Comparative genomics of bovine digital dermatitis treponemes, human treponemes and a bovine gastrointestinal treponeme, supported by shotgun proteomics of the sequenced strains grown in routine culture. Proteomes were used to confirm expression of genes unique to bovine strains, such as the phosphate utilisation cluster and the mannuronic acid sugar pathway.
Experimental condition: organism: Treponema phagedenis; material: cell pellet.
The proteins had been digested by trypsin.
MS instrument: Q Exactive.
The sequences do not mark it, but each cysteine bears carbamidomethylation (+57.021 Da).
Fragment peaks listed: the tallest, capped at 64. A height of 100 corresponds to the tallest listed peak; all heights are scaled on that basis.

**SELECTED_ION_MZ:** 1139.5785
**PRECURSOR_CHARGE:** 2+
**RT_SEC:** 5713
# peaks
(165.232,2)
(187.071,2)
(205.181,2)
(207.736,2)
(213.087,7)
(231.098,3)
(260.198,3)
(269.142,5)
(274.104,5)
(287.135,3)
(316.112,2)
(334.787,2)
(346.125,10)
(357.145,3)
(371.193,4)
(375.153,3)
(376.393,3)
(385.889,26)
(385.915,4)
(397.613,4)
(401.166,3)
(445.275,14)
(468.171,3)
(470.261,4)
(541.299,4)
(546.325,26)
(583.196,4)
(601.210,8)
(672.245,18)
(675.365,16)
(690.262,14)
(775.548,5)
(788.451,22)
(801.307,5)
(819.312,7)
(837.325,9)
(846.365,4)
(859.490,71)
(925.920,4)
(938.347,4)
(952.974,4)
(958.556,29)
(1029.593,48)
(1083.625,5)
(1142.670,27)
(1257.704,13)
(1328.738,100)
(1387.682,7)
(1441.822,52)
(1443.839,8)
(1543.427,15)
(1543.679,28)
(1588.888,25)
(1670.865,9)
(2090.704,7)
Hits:
- SGETEDAFIADLAVALETGQIK (0.99)
Precursor error: +2.1 ppm
Cleavages seen: 15 of 21
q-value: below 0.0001
Fragment ions:
mz,ion
187.071,internal-GE
213.087,internal-ET-H2O
231.098,internal-ET
260.198,y2+
274.104,b3+
287.135,internal-TGQ
316.112,internal-EDA
346.125,internal-TED
357.145,b4-H2O+
371.193,internal-ADLA
375.153,b4+
445.275,y4+
546.325,y5+
601.210,b6-H2O+
672.245,b7-H2O+
675.365,y6+
690.262,b7+
788.451,y7+
819.312,b8-H2O+
837.325,b8+
859.490,y8+
958.556,y9+
1029.593,y10+
1142.670,y11+
1257.704,y12+
1328.738,y13+
1441.822,y14+
1588.888,y15+